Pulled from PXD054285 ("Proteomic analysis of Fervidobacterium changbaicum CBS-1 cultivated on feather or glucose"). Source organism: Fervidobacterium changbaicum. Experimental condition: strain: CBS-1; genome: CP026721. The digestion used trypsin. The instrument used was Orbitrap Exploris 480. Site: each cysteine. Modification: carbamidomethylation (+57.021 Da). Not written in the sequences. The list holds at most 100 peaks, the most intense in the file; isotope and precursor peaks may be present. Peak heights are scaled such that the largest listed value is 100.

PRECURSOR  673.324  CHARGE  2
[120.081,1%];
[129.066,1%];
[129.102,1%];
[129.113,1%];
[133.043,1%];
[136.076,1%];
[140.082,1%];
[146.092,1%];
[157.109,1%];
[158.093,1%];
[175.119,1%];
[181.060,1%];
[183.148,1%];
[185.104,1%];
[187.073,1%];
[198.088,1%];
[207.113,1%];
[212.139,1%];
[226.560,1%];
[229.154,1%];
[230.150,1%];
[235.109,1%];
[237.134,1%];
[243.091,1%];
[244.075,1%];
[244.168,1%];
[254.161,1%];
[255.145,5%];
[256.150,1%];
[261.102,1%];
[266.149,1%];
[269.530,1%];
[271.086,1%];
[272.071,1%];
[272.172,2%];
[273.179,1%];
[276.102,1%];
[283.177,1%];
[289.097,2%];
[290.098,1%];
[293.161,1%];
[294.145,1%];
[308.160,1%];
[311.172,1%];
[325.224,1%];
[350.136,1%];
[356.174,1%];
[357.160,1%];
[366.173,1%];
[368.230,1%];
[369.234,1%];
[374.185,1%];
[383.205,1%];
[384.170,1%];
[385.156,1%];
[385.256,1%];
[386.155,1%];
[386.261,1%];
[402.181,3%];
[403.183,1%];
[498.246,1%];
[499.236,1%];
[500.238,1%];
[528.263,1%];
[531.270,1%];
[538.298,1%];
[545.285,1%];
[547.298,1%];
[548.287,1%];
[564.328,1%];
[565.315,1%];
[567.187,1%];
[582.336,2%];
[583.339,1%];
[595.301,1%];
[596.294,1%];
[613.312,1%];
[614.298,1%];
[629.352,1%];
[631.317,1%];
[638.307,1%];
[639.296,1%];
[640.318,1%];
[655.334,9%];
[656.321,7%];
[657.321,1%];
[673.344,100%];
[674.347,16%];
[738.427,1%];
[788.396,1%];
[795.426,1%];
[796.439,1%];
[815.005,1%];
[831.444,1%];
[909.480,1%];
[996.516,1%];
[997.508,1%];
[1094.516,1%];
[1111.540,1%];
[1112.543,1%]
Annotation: y1 +R (175.119) | y4 +YTV (538.298) | y6 +VT (738.427) | y7 +G (795.426) | y8 +N (909.480) | y9 +S (996.516) | y10 +D (1111.540) | b2 +SF (235.109) | b3 +D (350.136) | y1-H2O (157.109) | y1-NH3 (158.093) | y10-NH3 (1094.516) | a2 (207.113) | immonium F (120.081) | immonium R (129.113) | immonium Y (136.076) | y10+i (1112.543)
What it could be:
  SFDSNGVTYTVR: fairly confident
Elemental formula: C58H88N16O21 | Calculated monoisotopic mass: 1344.6310 Da | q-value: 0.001 | Neutral mass: 1344.633 Da